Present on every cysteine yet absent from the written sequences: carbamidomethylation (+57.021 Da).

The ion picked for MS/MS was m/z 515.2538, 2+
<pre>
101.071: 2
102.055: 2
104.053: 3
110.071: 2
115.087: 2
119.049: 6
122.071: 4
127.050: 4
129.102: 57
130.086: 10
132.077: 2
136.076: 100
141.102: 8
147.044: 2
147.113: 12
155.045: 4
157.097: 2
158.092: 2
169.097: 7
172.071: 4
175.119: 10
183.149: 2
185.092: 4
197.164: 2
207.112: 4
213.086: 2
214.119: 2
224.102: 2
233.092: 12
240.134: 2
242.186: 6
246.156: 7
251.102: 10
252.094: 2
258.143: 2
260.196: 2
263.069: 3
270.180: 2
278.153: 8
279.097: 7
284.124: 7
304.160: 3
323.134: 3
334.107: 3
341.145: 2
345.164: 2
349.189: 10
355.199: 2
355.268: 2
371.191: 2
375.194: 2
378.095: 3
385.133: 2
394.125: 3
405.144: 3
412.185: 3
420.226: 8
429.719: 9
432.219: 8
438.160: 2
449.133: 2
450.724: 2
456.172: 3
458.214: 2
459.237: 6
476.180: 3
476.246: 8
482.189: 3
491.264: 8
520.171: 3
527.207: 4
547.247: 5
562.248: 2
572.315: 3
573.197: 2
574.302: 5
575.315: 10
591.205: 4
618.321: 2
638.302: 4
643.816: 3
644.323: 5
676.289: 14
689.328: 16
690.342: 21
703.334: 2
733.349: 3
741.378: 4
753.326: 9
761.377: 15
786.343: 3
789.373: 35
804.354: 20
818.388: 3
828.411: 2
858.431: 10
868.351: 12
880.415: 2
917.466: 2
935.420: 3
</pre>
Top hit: GNPADVTEAR, 99%
Molecular formula: C41H68N14O17
Precursor error: +4.2 ppm
Backbone bonds with an ion: 8 of 9
Measured neutral mass: 1028.493 Da
Residues whose order the peaks leave open: G1-N2
Interpreted peaks:
ion	m/z
y1	175.119
y2	246.156
y3	375.194
y4	476.246
y5	575.315
y6	690.342
y7	761.377
y8	858.431
y8++	429.719
b2	172.071
y1-NH3	158.092
b2-NH3	155.045
b3-NH3	252.094
b4-NH3	323.134
b5-NH3	438.160
immonium E	102.055
Apparently also in the isolation window: YDDM[+15.9949]AAAMK (2+), giving y1 147.113, y2 278.153, b2 279.097, y3 349.189, b3 394.125, y4 420.226, y5 491.264, y6 638.302, y7 753.326, y8 868.351

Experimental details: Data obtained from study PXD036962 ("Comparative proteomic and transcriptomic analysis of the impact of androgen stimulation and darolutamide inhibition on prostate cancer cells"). Sample source (organism): Homo sapiens. Sample conditions: strain: VCaP; material: prostate cancer cell line. Digest: trypsin. The spectra come from Q Exactive Plus, and fragmentation was by HCD.